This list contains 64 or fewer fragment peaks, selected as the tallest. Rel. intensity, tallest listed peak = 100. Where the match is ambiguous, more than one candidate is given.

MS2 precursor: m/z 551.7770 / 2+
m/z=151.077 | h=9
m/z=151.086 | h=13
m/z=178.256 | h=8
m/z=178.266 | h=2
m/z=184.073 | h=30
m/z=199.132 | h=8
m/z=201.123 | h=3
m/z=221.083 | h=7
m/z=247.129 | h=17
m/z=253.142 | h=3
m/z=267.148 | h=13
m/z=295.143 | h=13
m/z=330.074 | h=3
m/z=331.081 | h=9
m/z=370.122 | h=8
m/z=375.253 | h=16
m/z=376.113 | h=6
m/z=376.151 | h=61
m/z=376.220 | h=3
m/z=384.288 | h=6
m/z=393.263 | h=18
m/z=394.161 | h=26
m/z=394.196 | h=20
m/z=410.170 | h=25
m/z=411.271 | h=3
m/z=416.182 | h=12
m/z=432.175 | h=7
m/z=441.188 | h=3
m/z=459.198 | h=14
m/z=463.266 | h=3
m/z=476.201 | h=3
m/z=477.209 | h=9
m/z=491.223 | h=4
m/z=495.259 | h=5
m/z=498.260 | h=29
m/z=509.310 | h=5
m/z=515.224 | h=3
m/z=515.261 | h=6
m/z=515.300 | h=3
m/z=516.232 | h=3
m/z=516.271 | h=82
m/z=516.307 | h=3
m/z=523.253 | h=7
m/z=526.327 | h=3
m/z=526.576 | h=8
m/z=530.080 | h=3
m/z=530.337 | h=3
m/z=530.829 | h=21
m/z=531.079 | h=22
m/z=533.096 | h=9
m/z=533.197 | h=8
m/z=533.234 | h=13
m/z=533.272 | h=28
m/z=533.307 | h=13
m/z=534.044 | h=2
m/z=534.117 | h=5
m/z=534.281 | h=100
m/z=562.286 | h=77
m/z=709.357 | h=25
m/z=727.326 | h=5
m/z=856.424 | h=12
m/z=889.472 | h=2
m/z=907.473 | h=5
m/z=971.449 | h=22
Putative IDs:
1. VYLGEFFDI (confident)
Chemical formula: C55H75N9O15
Calculated mass: 1101.5383 Da
Precursor error: +1.1 ppm
Explained intensity: 23%
Cleavages seen: 5 of 8
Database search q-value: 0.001
Protein's organism: Homo sapiens
Measured neutral mass: 1101.539 Da
Stretches of unproven order: V1-L3, G4-E5
Ions assigned: y2 (247.13), b3 (376.22), y3 (394.20), int. FFD (410.17), y4-H2O (523.25), b5 (562.29), b6 (709.36), y6 (727.33), b7 (856.42), b8 (971.45)

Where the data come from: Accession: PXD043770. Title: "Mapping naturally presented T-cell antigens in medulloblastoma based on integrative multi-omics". The material is from Homo sapiens. Experimental condition: material: brain tumor tissue; clinical group: medulloblastoma; extract: HLA class I immunoprecipitation (W6/32). Data were acquired on peptides that had not been treated with a protease. Recorded with CID fragmentation (instrument: Orbitrap Fusion Lumos).